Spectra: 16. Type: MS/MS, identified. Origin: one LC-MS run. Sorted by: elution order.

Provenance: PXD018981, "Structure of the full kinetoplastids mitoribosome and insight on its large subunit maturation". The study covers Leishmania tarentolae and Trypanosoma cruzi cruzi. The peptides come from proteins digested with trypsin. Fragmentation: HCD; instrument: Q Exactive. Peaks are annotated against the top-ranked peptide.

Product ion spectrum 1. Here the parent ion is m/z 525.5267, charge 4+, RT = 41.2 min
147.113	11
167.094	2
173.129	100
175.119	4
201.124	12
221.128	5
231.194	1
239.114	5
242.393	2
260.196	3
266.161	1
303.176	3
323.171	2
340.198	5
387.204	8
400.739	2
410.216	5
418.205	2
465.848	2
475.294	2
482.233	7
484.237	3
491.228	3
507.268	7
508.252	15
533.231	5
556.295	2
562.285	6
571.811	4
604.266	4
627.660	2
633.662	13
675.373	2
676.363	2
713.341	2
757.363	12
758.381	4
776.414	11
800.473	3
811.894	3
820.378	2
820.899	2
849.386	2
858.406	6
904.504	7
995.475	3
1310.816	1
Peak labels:
- 147.113: y1
- 260.196: y2
- 475.294: y4
- 675.373: y6
- 776.414: y7
- 904.504: y8
- 571.811: y10^2+
- 633.662: y18^3+
- 201.124: b2
- 173.129: a2
- 239.114: internal TH
- 266.161: internal HK
- 482.233: internal DTHK
Peptide candidates:
* SLGTGVRGNDTHKTAENTLK, high, 90%
Precursor mass error: +0.5 ppm | Backbone bonds with an ion: 8 of 19 | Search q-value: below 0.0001

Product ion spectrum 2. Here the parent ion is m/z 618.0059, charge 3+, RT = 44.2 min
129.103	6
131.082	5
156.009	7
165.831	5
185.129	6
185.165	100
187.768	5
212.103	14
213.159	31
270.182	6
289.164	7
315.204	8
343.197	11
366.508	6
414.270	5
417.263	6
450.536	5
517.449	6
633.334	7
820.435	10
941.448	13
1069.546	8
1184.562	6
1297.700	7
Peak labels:
- 289.164: y3
- 417.263: y4
- 633.334: y6
- 941.448: y9
- 1069.546: y10
- 1184.562: y11
- 820.435: y16^2+
- 213.159: b2
- 270.182: b3
- 185.165: a2
- 185.129: internal AI
- 343.197: internal GTAI
Peptide candidates:
* IVGTAIIDKGNHSEKGGR, high, 90%
Precursor mass error: -0.2 ppm | Backbone bonds with an ion: 8 of 17 | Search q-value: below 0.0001

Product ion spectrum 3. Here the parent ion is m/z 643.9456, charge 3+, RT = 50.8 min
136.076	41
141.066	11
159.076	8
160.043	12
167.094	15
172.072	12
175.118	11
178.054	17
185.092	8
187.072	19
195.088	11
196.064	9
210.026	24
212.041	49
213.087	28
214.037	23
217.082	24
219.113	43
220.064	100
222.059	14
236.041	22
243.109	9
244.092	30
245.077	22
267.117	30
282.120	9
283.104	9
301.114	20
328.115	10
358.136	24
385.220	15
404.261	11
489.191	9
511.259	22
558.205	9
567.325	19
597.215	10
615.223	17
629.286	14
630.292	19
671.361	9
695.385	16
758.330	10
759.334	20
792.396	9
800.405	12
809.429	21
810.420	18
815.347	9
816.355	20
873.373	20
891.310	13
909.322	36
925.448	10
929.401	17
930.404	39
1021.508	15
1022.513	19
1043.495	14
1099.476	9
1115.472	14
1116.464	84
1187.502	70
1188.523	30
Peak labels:
- 404.261: y3
- 567.325: y4
- 695.385: y5
- 809.429: y6
- 1021.508: y8
- 511.259: y8^2+
- 489.191: b4
- 909.322: b8
- 792.396: y6-17
- 891.310: b8-18
- 267.117: a2
- 136.076: immonium Y
- 1022.513: y8 M+1
Peptide candidates:
* YMGHSMSDPDNQYRTK, high, 90%
Precursor mass error: +0.2 ppm | Backbone bonds with an ion: 6 of 15 | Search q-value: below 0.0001

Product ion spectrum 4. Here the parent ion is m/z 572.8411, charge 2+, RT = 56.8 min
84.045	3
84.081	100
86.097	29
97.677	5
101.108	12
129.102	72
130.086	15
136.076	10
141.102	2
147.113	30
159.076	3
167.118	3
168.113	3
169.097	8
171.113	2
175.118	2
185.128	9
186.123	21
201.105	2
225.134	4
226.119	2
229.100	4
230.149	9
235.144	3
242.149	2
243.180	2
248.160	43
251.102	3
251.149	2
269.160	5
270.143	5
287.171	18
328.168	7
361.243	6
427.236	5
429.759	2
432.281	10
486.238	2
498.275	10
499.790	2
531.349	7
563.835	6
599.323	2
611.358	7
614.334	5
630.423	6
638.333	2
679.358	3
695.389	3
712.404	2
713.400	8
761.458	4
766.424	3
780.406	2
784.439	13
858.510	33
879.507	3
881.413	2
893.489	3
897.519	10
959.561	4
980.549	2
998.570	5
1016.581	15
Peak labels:
- 147.113: y1
- 248.160: y2
- 361.243: y3
- 432.281: y4
- 531.349: y5
- 630.423: y6
- 761.458: y7
- 858.510: y8
- 429.759: y8^2+
- 959.561: y9
- 1016.581: y10
- 186.123: b2
- 287.171: b3
- 614.334: b6
- 713.400: b7
- 784.439: b8
- 897.519: b9
- 998.570: b10
- 499.790: b10^2+
- 129.102: y1-18
- 130.086: y1-17
- 230.149: y2-18
- 168.113: b2-18
- 169.097: b2-17
- 269.160: b3-18
- 270.143: b3-17
- 695.389: b7-18
- 766.424: b8-18
- 879.507: b9-18
- 101.108: a1
- 563.835: parent-18^2+
- 159.076: internal GT
- 171.113: internal VA
- 185.128: internal AI
- 201.105: internal PM-28
- 229.100: internal PM
- 328.168: internal PMV
- 427.236: internal PMVV
- 498.275: internal PMVVA
- 611.358: internal PMVVAI
- 84.081: immonium K-17
- 86.097: immonium L/I
Peptide candidates:
* KGTPMVVAITK, very high, 99%
Precursor mass error: -0.8 ppm | Backbone bonds with an ion: 10 of 10 | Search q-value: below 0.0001

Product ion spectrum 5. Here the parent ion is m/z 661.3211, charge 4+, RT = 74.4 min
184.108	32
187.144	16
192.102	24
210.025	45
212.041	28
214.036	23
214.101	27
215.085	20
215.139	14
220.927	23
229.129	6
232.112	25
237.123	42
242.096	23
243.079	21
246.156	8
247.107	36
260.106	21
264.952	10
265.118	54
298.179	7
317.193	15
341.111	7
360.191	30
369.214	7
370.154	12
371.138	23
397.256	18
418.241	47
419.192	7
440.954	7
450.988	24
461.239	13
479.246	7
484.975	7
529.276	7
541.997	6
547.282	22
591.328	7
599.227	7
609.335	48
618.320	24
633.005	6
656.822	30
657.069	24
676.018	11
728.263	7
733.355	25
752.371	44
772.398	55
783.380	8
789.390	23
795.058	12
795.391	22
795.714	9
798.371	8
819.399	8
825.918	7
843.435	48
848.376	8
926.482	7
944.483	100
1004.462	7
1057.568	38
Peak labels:
- 246.156: y2
- 317.193: y3
- 418.241: y4
- 547.282: y5
- 618.320: y6
- 733.355: y7
- 848.376: y8
- 633.005: y17^3+
- 676.018: y18^3+
- 752.371: y21^3+
- 795.058: y22^3+
- 260.106: b2
- 229.129: y2-17
- 529.276: y5-18
- 242.096: b2-18
- 243.079: b2-17
- 370.154: b3-18
- 371.138: b3-17
- 599.227: b6-18
- 728.263: b7-18
- 1004.462: b18-17^2+
- 232.112: a2
- 656.822: parent-18^4+
- 657.069: parent-17^4+
- 795.391: y22^3+ M+1
Peptide candidates:
* QMQGGDEVGQRRPLLEDDAETAAR, high, 90%
Precursor mass error: +1.5 ppm | Backbone bonds with an ion: 11 of 23 | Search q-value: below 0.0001
Looks chimeric with: YTITAYPDHIK [z=2] - b2 265.118, y3 397.256, y5 609.335, y6 772.398, y7 843.435, y8 944.483, y9 1057.568

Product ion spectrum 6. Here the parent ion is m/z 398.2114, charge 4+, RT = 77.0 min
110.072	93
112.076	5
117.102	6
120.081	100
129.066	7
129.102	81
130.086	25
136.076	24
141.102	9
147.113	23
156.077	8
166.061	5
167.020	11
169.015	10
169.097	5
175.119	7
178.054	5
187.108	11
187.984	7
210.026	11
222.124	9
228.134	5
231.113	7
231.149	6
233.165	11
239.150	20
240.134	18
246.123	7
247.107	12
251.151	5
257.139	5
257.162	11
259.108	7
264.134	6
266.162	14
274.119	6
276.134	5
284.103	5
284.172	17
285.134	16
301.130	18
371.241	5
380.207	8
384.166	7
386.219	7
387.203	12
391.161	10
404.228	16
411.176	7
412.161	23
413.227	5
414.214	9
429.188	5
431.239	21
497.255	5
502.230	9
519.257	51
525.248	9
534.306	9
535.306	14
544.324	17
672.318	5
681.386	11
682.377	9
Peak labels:
- 147.113: y1
- 284.172: y2
- 431.239: y3
- 544.324: y4
- 681.386: y5
- 257.162: b2
- 404.228: b3
- 519.257: b4
- 387.203: b9^3+
- 129.102: y1-18
- 130.086: y1-17
- 266.162: y2-18
- 413.227: y3-18
- 414.214: y3-17
- 239.150: b2-18
- 240.134: b2-17
- 120.081: b2-18^2+
- 386.219: b3-18
- 502.230: b4-17
- 228.134: internal VQ
- 251.151: internal HI
- 257.139: internal FH-28
- 276.134: internal QF
- 285.134: internal FH
- 301.130: internal YH
- 391.161: internal QFD
- 429.188: internal QYH
- 110.072: immonium H
- 136.076: immonium Y
Peptide candidates:
* KQFDVQYHIFHK, very high, 99%
Precursor mass error: +0.9 ppm | Backbone bonds with an ion: 8 of 11 | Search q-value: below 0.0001

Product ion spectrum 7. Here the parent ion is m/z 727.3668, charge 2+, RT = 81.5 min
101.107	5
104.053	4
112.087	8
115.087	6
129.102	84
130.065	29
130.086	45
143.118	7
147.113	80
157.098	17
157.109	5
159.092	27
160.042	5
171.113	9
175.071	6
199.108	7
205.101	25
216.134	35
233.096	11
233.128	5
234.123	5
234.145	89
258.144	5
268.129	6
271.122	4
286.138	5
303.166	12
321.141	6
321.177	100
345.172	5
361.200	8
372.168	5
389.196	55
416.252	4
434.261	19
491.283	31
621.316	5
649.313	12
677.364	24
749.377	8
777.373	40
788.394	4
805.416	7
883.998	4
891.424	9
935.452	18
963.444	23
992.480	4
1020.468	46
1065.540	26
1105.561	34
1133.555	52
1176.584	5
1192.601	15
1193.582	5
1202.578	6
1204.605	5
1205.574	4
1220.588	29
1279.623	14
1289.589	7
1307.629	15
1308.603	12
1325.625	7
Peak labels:
- 147.113: y1
- 234.145: y2
- 321.177: y3
- 434.261: y4
- 491.283: y5
- 677.364: y6
- 805.416: y7
- 1065.540: y9
- 233.096: b2
- 389.196: b3
- 649.313: b5
- 777.373: b6
- 963.444: b7
- 1020.468: b8
- 1133.555: b9
- 1220.588: b10
- 1307.629: b11
- 129.102: y1-18
- 130.086: y1-17
- 216.134: y2-18
- 303.166: y3-18
- 416.252: y4-18
- 788.394: y7-17
- 1204.605: y10-17
- 372.168: b3-17
- 1202.578: b10-18
- 205.101: a2
- 361.200: a3
- 621.316: a5
- 749.377: a6
- 935.452: a7
- 992.480: a8
- 1105.561: a9
- 1192.601: a10
- 1279.623: a11
- 143.118: internal GL-28
- 171.113: internal GL
- 175.071: internal SS
- 258.144: internal GLS
- 101.107: immonium K
- 104.053: immonium M
- 112.087: immonium R-17
- 159.092: immonium W
Peptide candidates:
* TMRPYQWGLSSK, very high, 99%
Precursor mass error: +0.5 ppm | Backbone bonds with an ion: 9 of 11 | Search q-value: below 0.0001

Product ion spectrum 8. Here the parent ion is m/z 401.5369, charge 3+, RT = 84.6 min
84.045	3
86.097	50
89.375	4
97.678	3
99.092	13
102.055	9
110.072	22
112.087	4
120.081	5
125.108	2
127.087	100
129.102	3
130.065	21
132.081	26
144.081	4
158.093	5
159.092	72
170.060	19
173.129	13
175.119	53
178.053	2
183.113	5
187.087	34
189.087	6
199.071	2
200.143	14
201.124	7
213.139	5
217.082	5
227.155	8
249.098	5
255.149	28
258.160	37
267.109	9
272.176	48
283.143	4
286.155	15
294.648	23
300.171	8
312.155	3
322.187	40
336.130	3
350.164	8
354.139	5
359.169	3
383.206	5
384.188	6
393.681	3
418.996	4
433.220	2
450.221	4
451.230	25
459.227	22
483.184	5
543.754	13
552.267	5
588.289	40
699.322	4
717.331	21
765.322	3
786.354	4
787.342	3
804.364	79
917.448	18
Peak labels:
- 175.119: y1
- 322.187: y2
- 451.230: y3
- 588.289: y4
- 294.648: y4^2+
- 717.331: y5
- 359.169: y5^2+
- 804.364: y6
- 917.448: y7
- 459.227: y7^2+
- 552.267: y8^2+
- 286.155: b2
- 158.093: y1-17
- 433.220: y3-18
- 699.322: y5-18
- 350.164: y5-18^2+
- 786.354: y6-18
- 787.342: y6-17
- 393.681: y6-18^2+
- 450.221: y7-18^2+
- 543.754: y8-17^2+
- 258.160: a2
- 173.129: internal LS-28
- 183.113: internal LS-18
- 189.087: internal SE-28
- 199.071: internal SE-18
- 201.124: internal LS
- 217.082: internal SE
- 249.098: internal EH-18
- 267.109: internal EH
- 272.176: internal WL-28
- 300.171: internal WL
- 336.130: internal SEH-18
- 354.139: internal SEH
- 483.184: internal SEHE
- 84.045: immonium E-18
- 86.097: immonium L/I
- 102.055: immonium E
- 110.072: immonium H
- 112.087: immonium R-17
- 120.081: immonium F
- 159.092: immonium W
Peptide candidates:
* VWLSEHEFR, very high, 99%
Precursor mass error: +0.7 ppm | Backbone bonds with an ion: 8 of 8 | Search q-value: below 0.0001

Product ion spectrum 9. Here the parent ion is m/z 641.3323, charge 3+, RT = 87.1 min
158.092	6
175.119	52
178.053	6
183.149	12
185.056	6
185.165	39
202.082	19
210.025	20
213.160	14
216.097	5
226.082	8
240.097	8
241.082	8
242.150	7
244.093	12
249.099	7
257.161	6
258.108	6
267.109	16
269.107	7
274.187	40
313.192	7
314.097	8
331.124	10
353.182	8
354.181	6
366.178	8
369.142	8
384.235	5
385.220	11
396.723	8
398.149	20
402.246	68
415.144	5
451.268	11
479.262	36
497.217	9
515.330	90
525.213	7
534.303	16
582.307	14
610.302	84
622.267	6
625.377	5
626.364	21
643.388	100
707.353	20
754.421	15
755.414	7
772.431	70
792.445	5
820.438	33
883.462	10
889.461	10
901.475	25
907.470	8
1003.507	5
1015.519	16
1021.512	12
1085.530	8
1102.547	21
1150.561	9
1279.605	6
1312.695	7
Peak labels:
- 175.119: y1
- 274.187: y2
- 402.246: y3
- 515.330: y4
- 643.388: y5
- 772.431: y6
- 901.475: y7
- 1015.519: y8
- 1102.547: y9
- 1312.695: y11
- 213.160: b2
- 479.262: b4
- 610.302: b5
- 707.353: b6
- 354.181: b6^2+
- 820.438: b7
- 907.470: b8
- 1021.512: b9
- 1150.561: b10
- 1279.605: b11
- 158.092: y1-17
- 257.161: y2-17
- 384.235: y3-18
- 385.220: y3-17
- 626.364: y5-17
- 754.421: y6-18
- 883.462: y7-18
- 1085.530: y9-17
- 889.461: b8-18
- 1003.507: b9-18
- 185.165: a2
- 451.268: a4
- 582.307: a5
- 792.445: a7
- 202.082: internal SN
- 216.097: internal NE-28
- 226.082: internal NE-18
- 240.097: internal EQ-18
- 242.150: internal QL
- 244.093: internal NE
- 249.099: internal EH-18
- 258.108: internal EQ
- 267.109: internal EH
- 269.107: internal HM
- 331.124: internal SNE
- 366.178: internal VEH
- 398.149: internal EHM
- 497.217: internal VEHM
Peptide candidates:
* LVEHMPISNEEQLQVR, very high, 99%
Precursor mass error: +1.2 ppm | Backbone bonds with an ion: 13 of 15 | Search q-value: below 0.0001

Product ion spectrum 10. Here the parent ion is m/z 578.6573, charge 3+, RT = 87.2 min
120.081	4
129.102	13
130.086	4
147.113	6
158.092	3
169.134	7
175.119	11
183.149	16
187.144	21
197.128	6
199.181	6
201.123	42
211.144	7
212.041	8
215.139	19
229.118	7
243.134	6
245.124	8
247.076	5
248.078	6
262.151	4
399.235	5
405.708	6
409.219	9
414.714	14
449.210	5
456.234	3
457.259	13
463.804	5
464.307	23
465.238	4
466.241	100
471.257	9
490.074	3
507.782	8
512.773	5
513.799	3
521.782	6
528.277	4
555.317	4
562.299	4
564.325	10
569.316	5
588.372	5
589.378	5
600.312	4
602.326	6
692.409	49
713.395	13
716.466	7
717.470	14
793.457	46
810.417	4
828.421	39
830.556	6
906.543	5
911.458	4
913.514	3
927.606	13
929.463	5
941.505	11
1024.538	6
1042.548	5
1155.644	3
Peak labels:
- 175.119: y1
- 262.151: y2
- 409.219: y3
- 466.241: y4
- 692.409: y6
- 793.457: y7
- 906.543: y8
- 243.134: b2
- 399.235: b3
- 528.277: b4
- 713.395: b6
- 828.421: b7
- 414.714: b7^2+
- 941.505: b8
- 471.257: b8^2+
- 1042.548: b9
- 521.782: b9^2+
- 1155.644: b10
- 158.092: y1-17
- 245.124: y2-17
- 449.210: y4-17
- 562.299: y5-17
- 810.417: b7-18
- 405.708: b7-18^2+
- 1024.538: b9-18
- 512.773: b9-18^2+
- 569.316: b10-18^2+
- 215.139: a2
- 913.514: a8
- 201.123: internal DI-28
- 229.118: internal DI
- 120.081: immonium F
Peptide candidates:
* IEREGKDITLIGFSR, very high, 99%
Precursor mass error: +1.7 ppm | Backbone bonds with an ion: 12 of 14 | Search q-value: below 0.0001

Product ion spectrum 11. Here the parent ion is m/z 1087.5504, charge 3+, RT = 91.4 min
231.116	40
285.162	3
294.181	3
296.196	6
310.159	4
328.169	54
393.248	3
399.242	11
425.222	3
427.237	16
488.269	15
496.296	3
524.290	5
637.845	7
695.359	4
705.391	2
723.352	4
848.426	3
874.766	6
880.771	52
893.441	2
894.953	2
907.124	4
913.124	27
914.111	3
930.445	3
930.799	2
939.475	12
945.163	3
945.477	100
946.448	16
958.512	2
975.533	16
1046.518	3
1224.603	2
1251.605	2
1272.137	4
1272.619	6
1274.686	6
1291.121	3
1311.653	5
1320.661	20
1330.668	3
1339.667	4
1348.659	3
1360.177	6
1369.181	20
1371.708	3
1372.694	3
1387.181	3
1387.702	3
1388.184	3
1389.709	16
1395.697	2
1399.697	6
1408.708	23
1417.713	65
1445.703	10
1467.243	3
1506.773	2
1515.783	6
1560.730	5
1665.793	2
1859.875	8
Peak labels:
- 705.391: y7
- 975.533: y9
- 488.269: y9^2+
- 1274.686: y12
- 637.845: y12^2+
- 1389.709: y13
- 695.359: y13^2+
- 894.953: y16^2+
- 1272.137: y24^2+
- 1320.661: y25^2+
- 1369.181: y26^2+
- 1417.713: y27^2+
- 1467.243: y28^2+
- 1515.783: y29^2+
- 231.116: b2
- 328.169: b3
- 427.237: b4
- 524.290: b5
- 958.512: y9-17
- 1371.708: y13-18
- 1372.694: y13-17
- 1311.653: y25-18^2+
- 1360.177: y26-18^2+
- 1408.708: y27-18^2+
- 1506.773: y29-18^2+
- 310.159: b3-18
- 399.242: a4
- 496.296: a5
- 294.181: internal PVP
- 425.222: internal MPVP
Peptide candidates:
* VMPVPPPPPATTASEQRDDLADNRGLSATTR, high, 90%
Precursor mass error: +1.2 ppm | Backbone bonds with an ion: 11 of 30 | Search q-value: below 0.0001

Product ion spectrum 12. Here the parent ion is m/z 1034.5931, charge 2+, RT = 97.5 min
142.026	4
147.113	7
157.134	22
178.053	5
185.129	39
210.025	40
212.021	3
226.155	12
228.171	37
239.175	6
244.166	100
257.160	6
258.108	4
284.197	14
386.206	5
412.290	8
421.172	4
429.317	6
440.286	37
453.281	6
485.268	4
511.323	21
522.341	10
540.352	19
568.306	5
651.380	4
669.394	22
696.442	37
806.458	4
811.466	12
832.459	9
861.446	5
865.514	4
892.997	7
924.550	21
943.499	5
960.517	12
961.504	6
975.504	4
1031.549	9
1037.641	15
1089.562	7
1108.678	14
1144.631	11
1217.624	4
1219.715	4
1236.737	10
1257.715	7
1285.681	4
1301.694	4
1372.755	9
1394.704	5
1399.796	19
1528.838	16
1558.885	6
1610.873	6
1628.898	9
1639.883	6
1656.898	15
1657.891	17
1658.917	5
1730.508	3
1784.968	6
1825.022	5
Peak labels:
- 147.113: y1
- 244.166: y2
- 440.286: y4
- 511.323: y5
- 696.442: y7
- 811.466: y8
- 924.550: y9
- 1037.641: y10
- 1108.678: y11
- 1236.737: y12
- 1399.796: y13
- 1528.838: y14
- 1656.898: y15
- 892.997: y16^2+
- 185.129: b2
- 284.197: b3
- 412.290: b4
- 540.352: b5
- 669.394: b6
- 832.459: b7
- 960.517: b8
- 1031.549: b9
- 1144.631: b10
- 1257.715: b11
- 1372.755: b12
- 1628.898: b15
- 1825.022: b17
- 226.155: y2-18
- 1219.715: y12-17
- 1639.883: y15-17
- 522.341: b5-18
- 651.380: b6-18
- 943.499: b8-17
- 1610.873: b15-18
- 157.134: a2
- 228.171: internal VK
- 257.160: internal KQ
- 258.108: internal QE
- 386.206: internal KQE
- 421.172: internal QEY
- 485.268: internal VKQE
- 1657.891: y15 M+1
Peptide candidates:
* AIVKQEYQAILDGKAPVPK, very high, 99%
Precursor mass error: -0.6 ppm | Backbone bonds with an ion: 15 of 18 | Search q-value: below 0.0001

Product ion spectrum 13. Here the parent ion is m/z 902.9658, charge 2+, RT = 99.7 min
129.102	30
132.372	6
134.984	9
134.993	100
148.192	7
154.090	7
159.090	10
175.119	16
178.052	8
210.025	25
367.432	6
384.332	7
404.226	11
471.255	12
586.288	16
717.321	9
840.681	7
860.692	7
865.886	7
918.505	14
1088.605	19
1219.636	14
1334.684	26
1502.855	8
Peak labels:
- 175.119: y1
- 404.226: y4
- 918.505: y9
- 1088.605: y11
- 1219.636: y12
- 1334.684: y13
- 471.255: b5
- 586.288: b6
- 717.321: b7
Peptide candidates:
* KGDAVDMGLSSQLVSAAR, high, 90%
Precursor mass error: +1.2 ppm | Backbone bonds with an ion: 6 of 17 | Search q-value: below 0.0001

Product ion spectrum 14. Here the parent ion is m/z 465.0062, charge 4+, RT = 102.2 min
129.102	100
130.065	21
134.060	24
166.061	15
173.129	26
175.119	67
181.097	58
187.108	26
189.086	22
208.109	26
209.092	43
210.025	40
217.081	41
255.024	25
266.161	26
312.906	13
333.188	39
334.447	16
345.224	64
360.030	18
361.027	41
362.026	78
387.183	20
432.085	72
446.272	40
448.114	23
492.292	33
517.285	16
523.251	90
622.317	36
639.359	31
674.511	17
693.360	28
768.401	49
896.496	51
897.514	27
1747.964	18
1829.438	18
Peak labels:
- 175.119: y1
- 345.224: y3
- 492.292: y4
- 639.359: y5
- 768.401: y6
- 896.496: y7
- 517.285: y8^2+
- 208.109: b2-18
- 209.092: b2-17
- 523.251: b5-18
- 622.317: b6-18
- 693.360: b7-18
Peptide candidates:
* QPVTDVAIHKEFFGLR, high, 90%
Precursor mass error: +0.7 ppm | Backbone bonds with an ion: 7 of 15 | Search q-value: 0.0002

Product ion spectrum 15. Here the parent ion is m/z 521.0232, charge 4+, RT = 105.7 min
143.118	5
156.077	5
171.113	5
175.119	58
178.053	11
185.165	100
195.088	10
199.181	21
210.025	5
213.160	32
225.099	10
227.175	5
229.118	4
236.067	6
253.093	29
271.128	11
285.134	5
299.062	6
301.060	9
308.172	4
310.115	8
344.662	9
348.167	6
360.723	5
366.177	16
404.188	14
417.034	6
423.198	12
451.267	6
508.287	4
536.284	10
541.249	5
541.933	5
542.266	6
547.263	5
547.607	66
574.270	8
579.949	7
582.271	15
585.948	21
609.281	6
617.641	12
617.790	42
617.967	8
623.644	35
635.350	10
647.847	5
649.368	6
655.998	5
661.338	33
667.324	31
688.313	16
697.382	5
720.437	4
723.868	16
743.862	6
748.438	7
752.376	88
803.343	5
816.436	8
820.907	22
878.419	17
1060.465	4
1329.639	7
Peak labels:
- 175.119: y1
- 404.188: y3
- 541.249: y4
- 271.128: y4^2+
- 688.313: y5
- 344.662: y5^2+
- 803.343: y6
- 582.271: y9^2+
- 617.790: y10^2+
- 667.324: y11^2+
- 723.868: y12^2+
- 752.376: y13^2+
- 820.907: y14^2+
- 547.607: y14^3+
- 878.419: y15^2+
- 585.948: y15^3+
- 623.644: y16^3+
- 661.338: y17^3+
- 213.160: b2
- 635.350: b6
- 748.438: b7
- 697.382: b13^2+
- 609.281: y10-17^2+
- 743.862: y13-17^2+
- 185.165: a2
- 720.437: a7
- 143.118: internal GL-28
- 171.113: internal GL
- 195.088: internal HG
- 199.181: internal LL-28
- 225.099: internal DH-28
- 227.175: internal LL
- 229.118: internal LD
- 253.093: internal DH
- 285.134: internal FH
- 308.172: internal HGL
- 310.115: internal DHG
- 366.177: internal LDH
- 423.198: internal LDHG
Peptide candidates:
* VLLDHGLVAGFRDFHNDR, very high, 99%
Precursor mass error: +1.6 ppm | Backbone bonds with an ion: 14 of 17 | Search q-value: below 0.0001

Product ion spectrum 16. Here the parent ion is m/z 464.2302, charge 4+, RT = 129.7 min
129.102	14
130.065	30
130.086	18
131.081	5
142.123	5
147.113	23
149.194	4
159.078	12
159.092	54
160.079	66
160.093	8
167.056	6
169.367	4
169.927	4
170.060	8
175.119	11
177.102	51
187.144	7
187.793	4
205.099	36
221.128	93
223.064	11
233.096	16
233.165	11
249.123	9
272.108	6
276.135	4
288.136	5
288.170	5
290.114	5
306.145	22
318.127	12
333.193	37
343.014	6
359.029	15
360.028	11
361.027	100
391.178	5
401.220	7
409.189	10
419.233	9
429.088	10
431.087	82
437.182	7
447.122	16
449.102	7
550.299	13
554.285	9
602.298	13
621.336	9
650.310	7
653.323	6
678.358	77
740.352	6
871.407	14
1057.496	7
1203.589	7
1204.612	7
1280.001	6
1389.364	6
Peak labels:
- 147.113: y1
- 333.193: y2
- 650.310: y4
- 1203.589: y8
- 602.298: y8^2+
- 233.096: b2
- 290.114: b3
- 437.182: b4
- 129.102: y1-18
- 130.086: y1-17
- 272.108: b3-18
- 205.099: a2
- 409.189: a4
- 288.136: internal TGF-18
- 306.145: internal TGF
- 554.285: internal PYRH
- 871.407: internal PYRHWM
- 159.092: immonium W
- 160.093: immonium W M+1
Peptide candidates:
* MTGFLTPYRHWMWK, very high, 99%
Precursor mass error: +0.6 ppm | Backbone bonds with an ion: 7 of 13 | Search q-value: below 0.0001